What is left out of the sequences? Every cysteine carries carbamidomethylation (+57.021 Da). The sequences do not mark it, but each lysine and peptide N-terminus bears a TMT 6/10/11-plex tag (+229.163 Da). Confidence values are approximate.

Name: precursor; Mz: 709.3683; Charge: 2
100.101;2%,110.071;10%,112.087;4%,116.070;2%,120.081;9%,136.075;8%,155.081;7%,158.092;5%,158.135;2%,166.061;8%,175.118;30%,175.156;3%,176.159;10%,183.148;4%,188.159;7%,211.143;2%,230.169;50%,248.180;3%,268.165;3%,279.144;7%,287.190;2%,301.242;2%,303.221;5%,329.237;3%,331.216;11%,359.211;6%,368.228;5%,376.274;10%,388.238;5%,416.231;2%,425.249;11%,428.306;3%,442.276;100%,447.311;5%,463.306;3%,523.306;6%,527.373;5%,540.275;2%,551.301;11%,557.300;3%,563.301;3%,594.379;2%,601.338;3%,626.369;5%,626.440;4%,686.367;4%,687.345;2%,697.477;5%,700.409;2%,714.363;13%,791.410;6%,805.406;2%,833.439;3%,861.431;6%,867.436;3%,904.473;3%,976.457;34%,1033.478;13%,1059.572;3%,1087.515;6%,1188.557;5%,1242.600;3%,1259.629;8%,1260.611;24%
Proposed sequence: TGYYFDGPLR [99%]
PTMs: only the fixed ones | Chemical formula: C64[13C]4H97N14[15N]O18 | Intensity explained: 68% | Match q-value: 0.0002 | Protein: Uncharacterized protein (NEMVEDRAFT_v1g113741, A7SCY3) | Residues: 338-347 | Stretches of unproven order: P8-L9
Ions assigned: 112.087 -> immonium R-NH3; 120.081 -> immonium F; 136.075 -> immonium Y; 155.081 -> GP internal; 158.092 -> y1-NH3; 175.118 -> y1; 183.148 -> PL-CO internal; 211.143 -> PL internal; 230.169 -> intact tag; 268.165 -> GPL internal; 303.221 -> a1; 331.216 -> b1; 368.228 -> y3-NH3; 388.238 -> b2; 425.249 -> y4-NH3; 442.276 -> y4; 523.306 -> a3; 540.275 -> y5-NH3; 551.301 -> b3; 557.300 -> y5; 686.367 -> a4; 687.345 -> y6-NH3; 714.363 -> b4; 833.439 -> a5; 861.431 -> b5; 867.436 -> y7; 976.457 -> b6; 1033.478 -> b7; 1087.515 -> y9

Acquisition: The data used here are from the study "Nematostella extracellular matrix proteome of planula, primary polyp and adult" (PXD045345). Sample origin: Nematostella vectensis. Sample details: material: decellularized mesoglea (extracellular matrix). The protease here was trypsin. The mass spectrometer was Q Exactive.